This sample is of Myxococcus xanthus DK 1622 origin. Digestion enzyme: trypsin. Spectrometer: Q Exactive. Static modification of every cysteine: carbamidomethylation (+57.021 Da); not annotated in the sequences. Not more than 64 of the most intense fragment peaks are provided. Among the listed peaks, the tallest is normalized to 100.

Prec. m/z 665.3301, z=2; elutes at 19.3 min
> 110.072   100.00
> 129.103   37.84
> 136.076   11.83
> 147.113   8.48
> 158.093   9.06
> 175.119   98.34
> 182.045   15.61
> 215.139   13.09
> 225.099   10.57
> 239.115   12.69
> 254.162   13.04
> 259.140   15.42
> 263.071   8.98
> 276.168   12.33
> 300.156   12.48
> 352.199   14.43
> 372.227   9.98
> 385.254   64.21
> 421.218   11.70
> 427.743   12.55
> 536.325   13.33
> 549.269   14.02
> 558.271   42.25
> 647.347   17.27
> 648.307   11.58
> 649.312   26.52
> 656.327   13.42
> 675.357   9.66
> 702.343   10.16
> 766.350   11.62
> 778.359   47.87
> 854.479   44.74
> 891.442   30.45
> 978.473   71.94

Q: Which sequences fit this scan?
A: LTHSIEASCVGR (0.99)

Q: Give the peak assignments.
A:
- 110.07: imm. H
- 175.12: y1
- 978.47: y9
- 778.36: y7
- 558.27: y10^2+
- 891.44: y8
- 649.31: y6
- 352.20: b3
- 549.27: y10-H2O^2+
- 656.33: precursor-H2O^2+
- 215.14: b2
- 239.12: int TH
- 421.22: b4-H2O
- 225.10: int HS
- 158.09: y1-NH3